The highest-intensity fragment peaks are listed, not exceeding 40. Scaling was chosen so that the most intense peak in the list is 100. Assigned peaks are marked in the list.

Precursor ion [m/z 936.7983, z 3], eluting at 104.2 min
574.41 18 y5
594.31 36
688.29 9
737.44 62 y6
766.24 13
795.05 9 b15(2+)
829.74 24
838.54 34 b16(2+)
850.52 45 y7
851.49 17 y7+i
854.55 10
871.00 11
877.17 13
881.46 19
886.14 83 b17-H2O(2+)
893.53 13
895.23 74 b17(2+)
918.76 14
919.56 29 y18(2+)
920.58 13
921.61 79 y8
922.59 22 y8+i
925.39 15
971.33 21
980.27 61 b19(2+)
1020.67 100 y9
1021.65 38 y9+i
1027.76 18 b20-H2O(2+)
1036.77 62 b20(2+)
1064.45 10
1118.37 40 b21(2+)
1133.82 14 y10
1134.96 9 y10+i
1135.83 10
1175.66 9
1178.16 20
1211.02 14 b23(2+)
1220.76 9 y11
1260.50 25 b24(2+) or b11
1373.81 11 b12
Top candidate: DKEGHIYQDSSIGTGSIVAIYNAVDR [fairly confident, 90%]
Modifications: none | Theoretical neutral mass: 2807.3726 Da | Precursor mass error: +0.2 ppm | Share of listed intensity explained: 77% | Backbone bonds with an ion: 10 of 25 | Protein match: 2-isopropylmalate synthase (leuA, A6QIQ3) | Position in protein: 413-438 | Species: Staphylococcus aureus | Neutral mass: 2807.373 Da | Order not shown by the fragments: D1-Q8, D9-I12, G13-G15, N22-A23, V24-R26

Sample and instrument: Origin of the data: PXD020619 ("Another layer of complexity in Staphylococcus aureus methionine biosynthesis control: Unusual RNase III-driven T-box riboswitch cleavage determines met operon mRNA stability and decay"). Source organism: Staphylococcus aureus subsp. aureus str. Newman. Recorded for this sample: strain: Newman; material: cells; medium: chemically defined medium without methionine; treatment: methionine addition after methionine deprivation; dose: 10 mM methionine; time: 240 min after methionine addition; method: Orbitrap Elite, label-free. Digestion enzyme: trypsin. Spectra were acquired by CID fragmentation. Fragments were measured at unit resolution, so match them within 0.5 m/z.